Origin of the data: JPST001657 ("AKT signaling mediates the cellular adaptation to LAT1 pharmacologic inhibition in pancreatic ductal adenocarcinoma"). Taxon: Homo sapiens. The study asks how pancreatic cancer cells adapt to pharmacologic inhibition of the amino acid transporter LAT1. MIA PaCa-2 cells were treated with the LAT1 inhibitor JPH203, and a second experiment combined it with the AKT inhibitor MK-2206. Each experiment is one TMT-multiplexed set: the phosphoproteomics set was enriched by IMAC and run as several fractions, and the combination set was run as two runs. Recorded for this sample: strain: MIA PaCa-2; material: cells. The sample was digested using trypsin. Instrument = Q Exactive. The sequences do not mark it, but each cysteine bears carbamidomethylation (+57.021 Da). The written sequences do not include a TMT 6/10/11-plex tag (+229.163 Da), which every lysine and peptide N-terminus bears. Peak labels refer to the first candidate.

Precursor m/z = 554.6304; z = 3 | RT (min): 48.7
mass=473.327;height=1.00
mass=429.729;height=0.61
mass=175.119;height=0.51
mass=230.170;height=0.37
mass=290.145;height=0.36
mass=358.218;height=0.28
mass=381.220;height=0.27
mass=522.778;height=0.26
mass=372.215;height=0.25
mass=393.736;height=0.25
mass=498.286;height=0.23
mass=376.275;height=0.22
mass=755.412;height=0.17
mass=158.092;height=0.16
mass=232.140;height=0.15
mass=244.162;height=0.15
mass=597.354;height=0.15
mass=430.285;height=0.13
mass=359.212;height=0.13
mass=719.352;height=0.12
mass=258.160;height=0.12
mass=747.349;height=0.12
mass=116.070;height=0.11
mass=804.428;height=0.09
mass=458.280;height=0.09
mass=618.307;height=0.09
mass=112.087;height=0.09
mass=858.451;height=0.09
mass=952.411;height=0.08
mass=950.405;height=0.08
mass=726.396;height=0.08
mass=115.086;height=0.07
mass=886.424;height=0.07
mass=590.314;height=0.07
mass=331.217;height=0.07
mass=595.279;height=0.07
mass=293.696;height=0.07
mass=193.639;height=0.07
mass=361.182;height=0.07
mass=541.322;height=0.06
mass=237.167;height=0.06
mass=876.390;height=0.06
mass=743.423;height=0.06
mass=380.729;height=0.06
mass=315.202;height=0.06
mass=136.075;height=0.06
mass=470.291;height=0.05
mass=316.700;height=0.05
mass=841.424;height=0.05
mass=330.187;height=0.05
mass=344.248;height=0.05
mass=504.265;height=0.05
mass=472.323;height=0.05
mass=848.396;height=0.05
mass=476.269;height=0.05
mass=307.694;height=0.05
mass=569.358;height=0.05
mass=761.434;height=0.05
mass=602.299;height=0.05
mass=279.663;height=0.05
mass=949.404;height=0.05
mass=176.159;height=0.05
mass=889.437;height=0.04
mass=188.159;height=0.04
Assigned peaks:
  376.275 y1
  473.327 y2
  237.167 y2^2+
  804.428 y5
  193.639 b1^2+
  258.160 b2^2+
  307.694 b3^2+
  743.423 b4
  372.215 b4^2+
  858.451 b5
  429.729 b5^2+
  595.279 b8^2+
  498.286 b2-NH3
  597.354 b3-NH3
  726.396 b4-NH3
  841.424 b5-NH3
  112.087 immonium R-NH3
  230.170 intact tag
Call: REVEN[Deamidated]SEDPK
Conf.: 99%
Modified residues: deamidation on N5
Formula: C64[13C]8H118N16[15N]2O26
Monoisotopic mass: 1660.8674 Da
Matched intensity: 42%
Bond coverage: 7 of 9
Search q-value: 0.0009
Protein's organism: Homo sapiens
Neutral mass: 1660.869 Da
Residues whose order the peaks leave open: S6-D8